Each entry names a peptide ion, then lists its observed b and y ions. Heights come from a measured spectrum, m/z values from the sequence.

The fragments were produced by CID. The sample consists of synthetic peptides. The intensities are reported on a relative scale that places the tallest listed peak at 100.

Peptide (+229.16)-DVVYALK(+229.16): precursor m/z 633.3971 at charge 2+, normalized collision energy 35
    m/z=921.60 | i=40.0 | ion=y6
    m/z=890.52 | i=29.0 | ion=b6
    m/z=822.53 | i=61.0 | ion=y5
    m/z=777.43 | i=43.0 | ion=b5
    m/z=723.46 | i=100.0 | ion=y4
    m/z=706.40 | i=45.0 | ion=b4
    m/z=560.40 | i=54.0 | ion=y3
    m/z=543.33 | i=92.0 | ion=b3
    m/z=489.36 | i=47.0 | ion=y2
    m/z=444.27 | i=70.0 | ion=b2
    m/z=376.28 | i=60.0 | ion=y1
    m/z=345.20 | i=73.0 | ion=b1

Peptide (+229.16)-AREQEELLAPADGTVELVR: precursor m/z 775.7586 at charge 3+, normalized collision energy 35
    m/z=1353.77 | i=1.0 | ion=y13
    m/z=1269.70 | i=15.0 | ion=b9
    m/z=1240.69 | i=3.0 | ion=y12
    m/z=1198.66 | i=8.0 | ion=b8
    m/z=1127.61 | i=10.0 | ion=y11
    m/z=1085.58 | i=10.0 | ion=b7
    m/z=1076.08 | i=3.0 | ion=b18^2
    m/z=1056.57 | i=49.0 | ion=y10
    m/z=1026.54 | i=2.0 | ion=b17^2
    m/z=1013.03 | i=1.0 | ion=y18^2
    m/z=972.49 | i=2.0 | ion=b6
    m/z=970.00 | i=4.0 | ion=b16^2
    m/z=959.52 | i=6.0 | ion=y9
    m/z=888.48 | i=9.0 | ion=y8
    m/z=870.46 | i=1.0 | ion=y16^2
    m/z=855.95 | i=2.0 | ion=b14^2
    m/z=843.45 | i=1.0 | ion=b5
    m/z=719.40 | i=5.0 | ion=b11^2
    m/z=716.43 | i=2.0 | ion=y6
    m/z=683.88 | i=2.0 | ion=b10^2
    m/z=635.35 | i=100.0 | ion=b9^2
    m/z=615.38 | i=3.0 | ion=y5
    m/z=599.84 | i=38.0 | ion=b8^2
    m/z=586.35 | i=8.0 | ion=b3
    m/z=564.31 | i=3.0 | ion=y11^2
    m/z=543.29 | i=25.0 | ion=b7^2
    m/z=528.79 | i=12.0 | ion=y10^2
    m/z=516.31 | i=2.0 | ion=y4
    m/z=486.75 | i=16.0 | ion=b6^2
    m/z=422.23 | i=3.0 | ion=b5^2
    m/z=387.27 | i=3.0 | ion=y3

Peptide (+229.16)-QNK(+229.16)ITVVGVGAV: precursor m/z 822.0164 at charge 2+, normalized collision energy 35
    m/z=1298.82 | i=2.0 | ion=b8
    m/z=1285.80 | i=2.0 | ion=y11
    m/z=1241.80 | i=10.0 | ion=b7
    m/z=1142.73 | i=11.0 | ion=b6
    m/z=1043.66 | i=4.0 | ion=b5
    m/z=942.61 | i=5.0 | ion=b4
    m/z=829.53 | i=2.0 | ion=b3
    m/z=763.48 | i=96.0 | ion=b11^2
    m/z=727.96 | i=82.0 | ion=b10^2
    m/z=699.45 | i=100.0 | ion=b9^2
    m/z=649.91 | i=98.0 | ion=b8^2
    m/z=621.40 | i=64.0 | ion=b7^2
    m/z=571.87 | i=34.0 | ion=b6^2
    m/z=501.30 | i=4.0 | ion=y6
    m/z=472.27 | i=5.0 | ion=b2
    m/z=402.23 | i=1.0 | ion=y5
    m/z=358.23 | i=2.0 | ion=b1

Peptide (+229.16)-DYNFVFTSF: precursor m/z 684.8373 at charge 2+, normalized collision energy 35
    m/z=1116.56 | i=55.0 | ion=b7
    m/z=1015.51 | i=75.0 | ion=b6
    m/z=868.44 | i=100.0 | ion=b5
    m/z=769.37 | i=20.0 | ion=b4
    m/z=600.30 | i=10.0 | ion=y5
    m/z=508.26 | i=45.0 | ion=b2
    m/z=501.23 | i=45.0 | ion=y4
    m/z=354.17 | i=25.0 | ion=y3
    m/z=253.12 | i=25.0 | ion=y2

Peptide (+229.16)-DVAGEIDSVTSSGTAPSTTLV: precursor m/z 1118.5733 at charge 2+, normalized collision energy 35
    m/z=1904.93 | i=1.0 | ion=b18
    m/z=1721.84 | i=1.0 | ion=y18
    m/z=1619.80 | i=100.0 | ion=b15
    m/z=1548.76 | i=19.0 | ion=b14
    m/z=1535.78 | i=1.0 | ion=y16
    m/z=1447.71 | i=4.0 | ion=b13
    m/z=1422.70 | i=4.0 | ion=y15
    m/z=1390.69 | i=21.0 | ion=b12
    m/z=1307.67 | i=2.0 | ion=y14
    m/z=1303.66 | i=17.0 | ion=b11
    m/z=1220.64 | i=2.0 | ion=y13
    m/z=1216.63 | i=20.0 | ion=b10
    m/z=1121.57 | i=3.0 | ion=y12
    m/z=1020.52 | i=10.0 | ion=y11
    m/z=1016.51 | i=7.0 | ion=b8
    m/z=933.49 | i=12.0 | ion=y10
    m/z=929.48 | i=10.0 | ion=b7
    m/z=846.46 | i=14.0 | ion=y9
    m/z=814.45 | i=8.0 | ion=b6
    m/z=789.44 | i=2.0 | ion=y8
    m/z=701.37 | i=4.0 | ion=b5
    m/z=688.39 | i=14.0 | ion=y7
    m/z=617.35 | i=67.0 | ion=y6
    m/z=572.32 | i=1.0 | ion=b4
    m/z=515.30 | i=2.0 | ion=b3
    m/z=444.27 | i=2.0 | ion=b2
    m/z=345.20 | i=1.0 | ion=b1

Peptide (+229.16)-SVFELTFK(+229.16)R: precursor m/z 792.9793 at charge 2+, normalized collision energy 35
    m/z=1410.84 | i=44.8 | ion=b8
    m/z=1268.76 | i=27.6 | ion=y8
    m/z=1169.69 | i=60.4 | ion=y7
    m/z=1053.58 | i=6.9 | ion=b7
    m/z=1022.62 | i=32.8 | ion=y6
    m/z=906.51 | i=19.0 | ion=b6
    m/z=893.58 | i=72.4 | ion=y5
    m/z=805.47 | i=25.9 | ion=b5
    m/z=780.49 | i=29.3 | ion=y4
    m/z=705.92 | i=67.2 | ion=b8^2
    m/z=692.38 | i=100.0 | ion=b4
    m/z=679.45 | i=22.4 | ion=y3
    m/z=634.88 | i=8.6 | ion=y8^2
    m/z=585.35 | i=6.9 | ion=y7^2
    m/z=563.34 | i=31.0 | ion=b3
    m/z=532.38 | i=12.1 | ion=y2
    m/z=511.81 | i=3.4 | ion=y6^2
    m/z=447.29 | i=12.1 | ion=y5^2
    m/z=416.27 | i=39.6 | ion=b2
    m/z=390.75 | i=1.7 | ion=y4^2
    m/z=317.20 | i=34.5 | ion=b1

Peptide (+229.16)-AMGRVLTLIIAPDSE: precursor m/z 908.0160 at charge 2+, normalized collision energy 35
    m/z=1514.82 | i=2.0 | ion=y14
    m/z=1383.78 | i=2.0 | ion=y13
    m/z=1368.86 | i=45.0 | ion=b11
    m/z=1297.82 | i=33.0 | ion=b10
    m/z=1184.74 | i=23.0 | ion=b9
    m/z=1071.59 | i=14.0 | ion=y10
    m/z=958.51 | i=4.0 | ion=y9
    m/z=857.46 | i=8.0 | ion=y8
    m/z=834.49 | i=51.0 | ion=b14^2
    m/z=790.97 | i=89.0 | ion=b13^2
    m/z=757.92 | i=2.0 | ion=y14^2
    m/z=744.38 | i=4.0 | ion=y7
    m/z=733.46 | i=4.0 | ion=b12^2
    m/z=692.40 | i=5.0 | ion=y13^2
    m/z=684.93 | i=100.0 | ion=b11^2
    m/z=663.89 | i=2.0 | ion=y12^2
    m/z=649.41 | i=65.0 | ion=b10^2
    m/z=645.37 | i=2.0 | ion=b4
    m/z=631.29 | i=2.0 | ion=y6
    m/z=592.87 | i=53.0 | ion=b9^2
    m/z=536.33 | i=18.0 | ion=b8^2
    m/z=518.21 | i=18.0 | ion=y5
    m/z=479.79 | i=2.0 | ion=b7^2
    m/z=447.17 | i=30.0 | ion=y4
    m/z=432.25 | i=1.0 | ion=b2
    m/z=301.21 | i=2.0 | ion=b1

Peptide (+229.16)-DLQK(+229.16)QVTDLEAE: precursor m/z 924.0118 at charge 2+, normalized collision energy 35
    m/z=1502.83 | i=3.0 | ion=y11
    m/z=1386.80 | i=2.0 | ion=b8
    m/z=1271.77 | i=1.0 | ion=b7
    m/z=1261.68 | i=2.0 | ion=y9
    m/z=1170.72 | i=4.0 | ion=b6
    m/z=1071.66 | i=3.0 | ion=b5
    m/z=943.60 | i=3.0 | ion=b4
    m/z=850.49 | i=44.0 | ion=b11^2
    m/z=814.97 | i=55.0 | ion=b10^2
    m/z=750.45 | i=18.0 | ion=b9^2
    m/z=693.90 | i=100.0 | ion=b8^2
    m/z=636.39 | i=5.0 | ion=b7^2
    m/z=586.34 | i=7.0 | ion=b3
    m/z=458.28 | i=2.0 | ion=b2
    m/z=345.20 | i=4.0 | ion=b1

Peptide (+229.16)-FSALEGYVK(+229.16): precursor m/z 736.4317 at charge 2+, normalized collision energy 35
    m/z=1096.59 | i=61.0 | ion=b8
    m/z=1095.62 | i=48.0 | ion=y8
    m/z=1008.59 | i=32.0 | ion=y7
    m/z=997.52 | i=41.0 | ion=b7
    m/z=937.56 | i=48.0 | ion=y6
    m/z=834.46 | i=21.0 | ion=b6
    m/z=824.47 | i=49.0 | ion=y5
    m/z=777.43 | i=66.0 | ion=b5
    m/z=695.43 | i=100.0 | ion=y4
    m/z=648.39 | i=49.0 | ion=b4
    m/z=638.41 | i=20.0 | ion=y3
    m/z=548.32 | i=3.0 | ion=y8^2
    m/z=535.31 | i=52.0 | ion=b3
    m/z=504.80 | i=7.0 | ion=y7^2
    m/z=475.34 | i=33.0 | ion=y2
    m/z=464.27 | i=37.0 | ion=b2
    m/z=412.74 | i=2.0 | ion=y5^2
    m/z=377.24 | i=37.0 | ion=b1
    m/z=376.28 | i=73.0 | ion=y1
    m/z=348.22 | i=1.0 | ion=y4^2

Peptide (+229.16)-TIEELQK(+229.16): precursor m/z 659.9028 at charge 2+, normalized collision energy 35
    m/z=988.59 | i=77.0 | ion=y6
    m/z=943.53 | i=59.0 | ion=b6
    m/z=875.50 | i=95.0 | ion=y5
    m/z=815.47 | i=63.0 | ion=b5
    m/z=746.46 | i=90.0 | ion=y4
    m/z=702.39 | i=87.0 | ion=b4
    m/z=617.42 | i=100.0 | ion=y3
    m/z=573.34 | i=90.0 | ion=b3
    m/z=504.33 | i=56.0 | ion=y2
    m/z=444.30 | i=43.0 | ion=b2
    m/z=376.28 | i=71.0 | ion=y1
    m/z=331.22 | i=53.0 | ion=b1

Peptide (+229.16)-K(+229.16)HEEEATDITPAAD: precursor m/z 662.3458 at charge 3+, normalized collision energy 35
    m/z=890.98 | i=19.0 | ion=b12^2
    m/z=806.93 | i=100.0 | ion=b10^2
    m/z=756.41 | i=16.0 | ion=b9^2
    m/z=699.80 | i=4.0 | ion=y13^2
    m/z=642.35 | i=1.0 | ion=b7^2
    m/z=556.31 | i=15.0 | ion=b5^2
    m/z=474.22 | i=5.0 | ion=y5
    m/z=373.17 | i=31.0 | ion=y4
    m/z=205.08 | i=1.0 | ion=y2